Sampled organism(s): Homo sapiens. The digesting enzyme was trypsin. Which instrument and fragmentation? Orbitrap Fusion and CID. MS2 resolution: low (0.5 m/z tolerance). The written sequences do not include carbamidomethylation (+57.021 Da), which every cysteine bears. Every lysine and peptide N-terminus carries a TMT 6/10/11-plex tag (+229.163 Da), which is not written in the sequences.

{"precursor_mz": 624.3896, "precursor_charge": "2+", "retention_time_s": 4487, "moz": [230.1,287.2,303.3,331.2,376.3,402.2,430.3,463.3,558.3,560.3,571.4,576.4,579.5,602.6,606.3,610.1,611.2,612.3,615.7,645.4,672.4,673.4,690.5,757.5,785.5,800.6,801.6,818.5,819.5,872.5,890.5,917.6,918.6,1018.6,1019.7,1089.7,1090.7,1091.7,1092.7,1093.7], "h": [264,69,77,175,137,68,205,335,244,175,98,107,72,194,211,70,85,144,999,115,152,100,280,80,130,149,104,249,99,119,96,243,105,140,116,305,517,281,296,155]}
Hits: {"TVQNLSK": "99%"}
Formula: C49[13C]8H100N12[15N]2O16
Calculated mass: 1246.7651 Da
Explained intensity: 50%
Bonds covered: 6 of 6
Protein match: MAX gene-associated protein (MGA, Q8IWI9)
Location: 2097-2103
Species: Homo sapiens
Order taken from the database: none
Interpreted peaks: a1 (303.3); b1 (331.2); y1 (376.3); a2 (402.2); b2 (430.3); y2 (463.3); b3 (558.3); y3 (576.4); p-H2O²⁺ (615.7); b4 (672.4); y4 (690.5); a5 (757.5); b5 (785.5); y5 (818.5); y5 isotope (819.5); b6 (872.5); y6 (917.6); y6 isotope (918.6)